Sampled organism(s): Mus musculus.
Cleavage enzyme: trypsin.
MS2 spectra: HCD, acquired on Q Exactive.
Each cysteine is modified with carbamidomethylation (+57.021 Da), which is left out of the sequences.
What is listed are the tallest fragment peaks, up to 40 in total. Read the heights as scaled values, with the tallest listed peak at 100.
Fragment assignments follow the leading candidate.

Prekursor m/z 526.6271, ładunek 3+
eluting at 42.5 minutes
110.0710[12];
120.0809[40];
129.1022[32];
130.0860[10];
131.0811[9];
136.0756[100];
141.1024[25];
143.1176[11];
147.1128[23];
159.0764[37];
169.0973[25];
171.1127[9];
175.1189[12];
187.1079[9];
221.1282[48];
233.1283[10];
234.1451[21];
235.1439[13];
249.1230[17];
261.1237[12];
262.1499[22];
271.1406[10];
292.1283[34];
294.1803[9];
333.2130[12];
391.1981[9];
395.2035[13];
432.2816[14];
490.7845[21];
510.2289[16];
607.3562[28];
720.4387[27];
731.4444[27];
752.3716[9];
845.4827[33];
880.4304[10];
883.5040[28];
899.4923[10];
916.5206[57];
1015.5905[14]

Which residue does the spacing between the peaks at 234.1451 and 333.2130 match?
For a gap of 99.0679, the match is valine (V), with residue mass 99.0684.

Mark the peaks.
129.1022 → y1-H2O+
130.0860 → y1-NH3+
131.0811 → a2+
136.0756 → Y immonium
143.1176 → int. GI-CO
147.1128 → y1+
159.0764 → b2+
169.0973 → int. VS-H2O
171.1127 → int. GI
187.1079 → int. VS
234.1451 → y2+
292.1283 → int. GAY
333.2130 → y3+
391.1981 → int. GAYV
432.2816 → y4+
731.4444 → y6+
845.4827 → y7+
899.4923 → y8-NH3+
916.5206 → y8+
1015.5905 → y9+

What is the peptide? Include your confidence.
TGIGAYVANGK(+114.04)VVSK
ID confidence: confident